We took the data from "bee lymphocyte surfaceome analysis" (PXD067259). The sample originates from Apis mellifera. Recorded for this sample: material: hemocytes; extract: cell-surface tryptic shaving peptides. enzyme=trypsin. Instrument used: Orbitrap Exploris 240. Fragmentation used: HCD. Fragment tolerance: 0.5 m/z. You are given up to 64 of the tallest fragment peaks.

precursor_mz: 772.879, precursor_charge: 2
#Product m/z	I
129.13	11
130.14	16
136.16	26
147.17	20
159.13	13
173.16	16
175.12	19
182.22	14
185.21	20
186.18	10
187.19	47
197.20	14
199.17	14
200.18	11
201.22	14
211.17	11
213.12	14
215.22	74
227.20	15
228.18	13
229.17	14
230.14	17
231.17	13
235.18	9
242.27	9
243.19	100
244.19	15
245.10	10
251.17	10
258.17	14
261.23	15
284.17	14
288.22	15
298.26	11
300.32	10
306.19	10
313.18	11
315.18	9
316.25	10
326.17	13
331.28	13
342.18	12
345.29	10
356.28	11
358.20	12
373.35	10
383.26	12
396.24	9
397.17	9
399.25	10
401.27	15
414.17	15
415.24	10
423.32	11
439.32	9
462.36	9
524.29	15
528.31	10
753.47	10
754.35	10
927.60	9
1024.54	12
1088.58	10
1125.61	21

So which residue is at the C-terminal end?
Lysine, i.e. K.

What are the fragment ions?
y1 147.17
y3 423.32
y4 524.29
y6 753.47
y9 1088.58
b2 243.19
b3 356.28
y1-H2O 129.13
y1-NH3 130.14
y2-H2O 258.17
b4-H2O 439.32
a2 215.22

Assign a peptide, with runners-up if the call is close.
LEITSM(ox)TTQTFEK
Confidence: very strong, 99%

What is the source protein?
Hemocytin isoform X1 (LOC411597, A0A7M7GRN2), residues 2315 to 2327.

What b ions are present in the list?
b2 and b3.

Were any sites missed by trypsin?
None were missed.